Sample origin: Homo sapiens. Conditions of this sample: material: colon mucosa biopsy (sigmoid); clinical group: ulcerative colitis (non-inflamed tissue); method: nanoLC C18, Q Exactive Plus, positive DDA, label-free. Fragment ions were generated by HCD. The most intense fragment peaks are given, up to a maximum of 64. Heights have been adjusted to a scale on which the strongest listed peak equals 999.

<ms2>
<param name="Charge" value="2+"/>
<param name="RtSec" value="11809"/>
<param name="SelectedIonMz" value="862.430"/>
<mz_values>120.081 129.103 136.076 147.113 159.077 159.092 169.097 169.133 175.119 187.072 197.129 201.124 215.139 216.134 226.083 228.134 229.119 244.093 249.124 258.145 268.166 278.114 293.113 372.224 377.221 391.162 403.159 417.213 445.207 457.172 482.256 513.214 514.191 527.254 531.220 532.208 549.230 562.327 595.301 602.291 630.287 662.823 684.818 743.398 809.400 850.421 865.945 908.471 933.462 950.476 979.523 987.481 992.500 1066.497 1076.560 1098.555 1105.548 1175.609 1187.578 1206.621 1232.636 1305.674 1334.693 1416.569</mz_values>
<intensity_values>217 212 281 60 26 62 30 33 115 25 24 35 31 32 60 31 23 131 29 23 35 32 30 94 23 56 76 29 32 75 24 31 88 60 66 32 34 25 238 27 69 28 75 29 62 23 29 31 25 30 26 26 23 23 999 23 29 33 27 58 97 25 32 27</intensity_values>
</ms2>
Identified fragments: y1 +R 175.12, y5 595.30, y7 +VD 809.40, y8 +V 908.47, y10 +PA 1076.56, y12 +GV 1232.64, b2 +QD 244.09, b3 +F 391.16, b5 +TG 549.23, b2-H2O 226.08, b5-H2O 531.22, b5-NH3 532.21, b6-H2O 630.29, internal-TG 159.08, internal-PA 169.10, internal-VP-CO 169.13, internal-VP 197.13, internal-FT 249.12, internal-TGV 258.15, internal-VPA 268.17, immonium F 120.08
Sequences that fit:
- QDFTGVPAVVDFAAMR | secure, 99%
Mods: none
Chemical formula: C77H118N20O23S